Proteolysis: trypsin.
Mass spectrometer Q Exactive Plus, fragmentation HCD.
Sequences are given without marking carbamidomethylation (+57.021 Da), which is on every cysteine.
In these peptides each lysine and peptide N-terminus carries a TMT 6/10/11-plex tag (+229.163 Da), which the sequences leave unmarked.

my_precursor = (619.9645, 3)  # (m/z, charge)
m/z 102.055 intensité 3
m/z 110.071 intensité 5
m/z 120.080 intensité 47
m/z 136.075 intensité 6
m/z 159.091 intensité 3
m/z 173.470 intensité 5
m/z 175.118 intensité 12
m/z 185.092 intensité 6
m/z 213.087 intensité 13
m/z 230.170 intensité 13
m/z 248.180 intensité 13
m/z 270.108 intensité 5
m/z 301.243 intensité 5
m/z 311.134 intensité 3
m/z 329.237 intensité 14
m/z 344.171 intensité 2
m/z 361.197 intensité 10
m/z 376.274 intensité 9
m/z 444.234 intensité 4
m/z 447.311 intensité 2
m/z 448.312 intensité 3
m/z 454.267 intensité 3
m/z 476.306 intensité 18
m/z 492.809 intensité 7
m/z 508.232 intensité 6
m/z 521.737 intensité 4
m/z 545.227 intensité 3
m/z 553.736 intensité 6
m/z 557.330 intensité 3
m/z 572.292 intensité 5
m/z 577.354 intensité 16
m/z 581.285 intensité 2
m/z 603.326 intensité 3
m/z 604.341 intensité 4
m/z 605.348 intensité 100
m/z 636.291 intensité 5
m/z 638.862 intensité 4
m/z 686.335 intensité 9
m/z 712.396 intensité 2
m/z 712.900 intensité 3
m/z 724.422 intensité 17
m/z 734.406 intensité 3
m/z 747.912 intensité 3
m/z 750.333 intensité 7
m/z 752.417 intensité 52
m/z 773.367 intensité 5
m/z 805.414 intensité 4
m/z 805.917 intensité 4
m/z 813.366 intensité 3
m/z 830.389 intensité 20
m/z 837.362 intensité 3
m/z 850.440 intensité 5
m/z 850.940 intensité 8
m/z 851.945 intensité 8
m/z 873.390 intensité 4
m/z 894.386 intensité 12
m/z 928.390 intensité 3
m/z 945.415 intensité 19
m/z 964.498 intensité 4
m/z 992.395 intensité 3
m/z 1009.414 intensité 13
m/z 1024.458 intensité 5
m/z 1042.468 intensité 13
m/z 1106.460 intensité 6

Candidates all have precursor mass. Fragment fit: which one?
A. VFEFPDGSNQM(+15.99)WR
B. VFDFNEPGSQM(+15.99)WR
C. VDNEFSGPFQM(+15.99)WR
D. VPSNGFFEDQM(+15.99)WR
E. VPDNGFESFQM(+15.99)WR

Option A. How many b and y ions does each candidate match? 15 for A, 6 for B, 6 for C, 5 for D and 6 for E.

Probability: 99%
Peak assignments:
- 102.055: E immonium
- 120.080: F immonium
- 159.091: W immonium
- 175.118: y_1
- 185.092: PD-CO internal
- 213.087: PD internal
- 230.170: whole tag
- 270.108: PDG internal
- 301.243: a_1
- 329.237: b_1
- 344.171: y_2-NH3
- 361.197: y_2
- 444.234: y_3-CH4SO
- 448.312: a_2
- 476.306: b_2
- 508.232: y_3
- 521.737: y_9-CH4SO++
- 545.227: y_9-NH3++
- 553.736: y_9++
- 572.292: y_4-CH4SO
- 577.354: a_3
- 605.348: b_3
- 636.291: y_4
- 686.335: y_5-CH4SO
- 724.422: a_4
- 734.406: b_4-H2O
- 750.333: y_5
- 752.417: b_4
- 773.367: y_6-CH4SO
- 830.389: y_7-CH4SO
- 837.362: y_6
- 894.386: y_7
- 945.415: y_8-CH4SO
- 964.498: b_6
- 992.395: y_8-NH3
- 1009.414: y_8
- 1042.468: y_9-CH4SO
- 1106.460: y_9